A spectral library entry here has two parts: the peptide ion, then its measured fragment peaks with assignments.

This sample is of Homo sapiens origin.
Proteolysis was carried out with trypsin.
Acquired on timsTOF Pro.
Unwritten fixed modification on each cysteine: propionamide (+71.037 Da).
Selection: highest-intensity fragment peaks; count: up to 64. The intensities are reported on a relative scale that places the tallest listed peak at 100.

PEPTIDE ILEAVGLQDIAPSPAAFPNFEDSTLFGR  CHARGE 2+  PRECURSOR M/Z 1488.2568
379.208 3 y(3)
526.323 2 b(5)
583.346 2 b(6)
598.321 1
696.435 2 b(7)
795.390 1 y(7)
824.481 2 b(8)
939.508 2 b(9)
940.521 2
1010.554 1
1052.595 6 b(10)
1053.611 1
1054.614 2
1123.629 14 b(11)
1282.601 8 y(11)
1307.719 2 b(13)
1497.198 1
1546.843 1 b(16)
1668.794 1 y(15)
2209.240 2
2450.198 3 y(23)
2549.283 2 y(24)
2576.194 1
2620.312 3 y(25)
2957.488 4
2958.321 1
2974.273 4
2974.373 18
2975.509 100 precursor
2976.315 6
2979.384 4
How sure: confident

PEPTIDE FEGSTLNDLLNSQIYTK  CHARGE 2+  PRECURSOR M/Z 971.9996
334.140 3 b(3)
411.226 11 y(3)
421.173 5 b(4)
445.281 5
484.223 6
524.308 7 y(4)
536.253 4
538.252 6
574.328 4
617.287 7 b(6)-H2O
618.257 4
635.273 12
635.309 4 b(6)
652.298 5
655.421 20
702.352 4
712.335 4
730.341 9
737.380 6
739.399 5 y(6)
747.366 10
749.362 4
751.351 5
765.376 11
778.440 4
803.416 4
818.485 8
828.425 11
834.429 5
834.940 8
853.445 12 y(7)
860.443 3
898.465 5 y(16)^2
913.006 3
919.530 3
920.531 4
921.466 4
937.461 6
942.455 5
945.502 3
954.011 3
962.019 3
962.421 3
962.996 5 precursor-H2O^2
963.478 12 precursor-NH3^2
964.001 9
966.525 12 y(8)
973.992 25
974.030 4
1020.582 3
1077.597 50
1090.539 4 b(10)
1176.657 28
1290.747 4
1291.659 3 y(11)-NH3
1308.681 12 y(11)
1551.864 5
1691.857 10
1727.889 7
1823.938 6
1926.949 15
1942.893 17
1942.978 100 precursor
1944.899 21
How sure: confident